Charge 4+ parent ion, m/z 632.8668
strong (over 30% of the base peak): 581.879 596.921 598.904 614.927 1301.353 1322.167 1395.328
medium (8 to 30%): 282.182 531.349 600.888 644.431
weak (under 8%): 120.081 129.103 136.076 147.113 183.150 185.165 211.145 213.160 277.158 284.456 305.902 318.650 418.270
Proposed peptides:
1) IVSVPLYDTLGHEALLYIIGLTK: 0.60
Measured neutral mass: 2527.438 Da
Fragment assignments: y1 (147.113); y5 (531.349); y6 (644.431); b2 (213.160); y1-H2O (129.103); b3-H2O (282.182); a2 (185.165); immonium Y (136.076)

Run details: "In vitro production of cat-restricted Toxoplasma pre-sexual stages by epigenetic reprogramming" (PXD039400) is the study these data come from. Organisms in this study: Homo sapiens and Toxoplasma gondii RH. Peptides were generated by digestion with trypsin. Spectra were acquired on Q Exactive HF.